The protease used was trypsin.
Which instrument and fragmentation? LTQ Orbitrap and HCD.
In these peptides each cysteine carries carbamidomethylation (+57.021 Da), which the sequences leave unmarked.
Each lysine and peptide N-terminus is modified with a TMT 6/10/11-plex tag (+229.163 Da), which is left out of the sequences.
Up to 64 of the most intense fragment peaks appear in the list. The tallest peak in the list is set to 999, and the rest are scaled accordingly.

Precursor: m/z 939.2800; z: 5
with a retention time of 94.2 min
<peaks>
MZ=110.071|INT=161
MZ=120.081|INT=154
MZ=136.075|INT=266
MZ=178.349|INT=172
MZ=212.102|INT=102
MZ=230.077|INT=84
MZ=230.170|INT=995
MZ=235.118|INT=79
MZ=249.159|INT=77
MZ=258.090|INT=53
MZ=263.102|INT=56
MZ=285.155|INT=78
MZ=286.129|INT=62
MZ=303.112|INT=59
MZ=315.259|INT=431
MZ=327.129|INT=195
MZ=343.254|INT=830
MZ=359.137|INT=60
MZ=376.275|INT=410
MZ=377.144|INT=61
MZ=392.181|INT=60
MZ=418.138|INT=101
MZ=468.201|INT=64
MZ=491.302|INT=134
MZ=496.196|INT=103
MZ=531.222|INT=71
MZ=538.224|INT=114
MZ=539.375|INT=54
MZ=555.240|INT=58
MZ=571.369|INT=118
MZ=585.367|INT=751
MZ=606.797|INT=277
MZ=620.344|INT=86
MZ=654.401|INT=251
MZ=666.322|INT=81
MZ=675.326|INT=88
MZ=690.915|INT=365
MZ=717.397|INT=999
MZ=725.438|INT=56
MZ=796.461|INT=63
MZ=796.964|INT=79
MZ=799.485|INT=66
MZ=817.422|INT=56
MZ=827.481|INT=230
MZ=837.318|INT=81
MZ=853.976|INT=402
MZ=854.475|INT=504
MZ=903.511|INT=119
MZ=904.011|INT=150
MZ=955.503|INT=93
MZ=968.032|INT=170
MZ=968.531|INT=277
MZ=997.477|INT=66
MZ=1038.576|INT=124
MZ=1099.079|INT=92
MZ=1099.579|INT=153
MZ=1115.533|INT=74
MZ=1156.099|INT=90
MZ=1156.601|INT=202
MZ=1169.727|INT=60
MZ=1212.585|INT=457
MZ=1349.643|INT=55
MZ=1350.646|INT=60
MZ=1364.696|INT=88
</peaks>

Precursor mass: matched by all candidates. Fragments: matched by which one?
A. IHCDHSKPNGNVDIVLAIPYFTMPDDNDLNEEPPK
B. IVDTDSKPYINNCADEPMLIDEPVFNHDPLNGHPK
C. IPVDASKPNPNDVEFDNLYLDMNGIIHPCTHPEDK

The answer is IPVDASKPNPNDVEFDNLYLDMNGIIHPCTHPEDK, option C. Matched fragment ions of the b and y series: 3 for A, 2 for B and 23 for C.

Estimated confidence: high, 99%
What each peak is:
110.071 imm. H
120.081 imm. F
136.075 imm. Y
212.102 internal-PN
230.077 internal-ND
230.170 intact tag
235.118 internal-HP
258.090 internal-PC
263.102 internal-FD
285.155 internal-NGI
303.112 internal-MNG
315.259 a1
327.129 internal-PND
343.254 b1
359.137 internal-PCT
376.275 y1
377.144 internal-FDN
392.181 internal-YLD
418.138 internal-DMNG
491.302 y2
496.196 internal-HPCT
538.224 internal-PNPND
539.375 b3
555.240 internal-PNDVE
585.367 b7++
606.797 y8++
620.344 y3
654.401 b4
666.322 y9-H2O++
675.326 y9++
690.915 b9++
717.397 y4
725.438 b5
796.461 b11++
796.964 b11++ isotope
827.481 internal-PVDASK
853.976 b12++
854.475 b12++ isotope
903.511 b13++
904.011 b13++ isotope
955.503 y6
968.032 b14++
968.531 b14++ isotope
1099.079 b16++
1099.579 b16++ isotope
1115.533 y7
1156.099 b17++
1156.601 b17++ isotope
1169.727 b7
1212.585 y8
1349.643 y9
1350.646 y9 isotope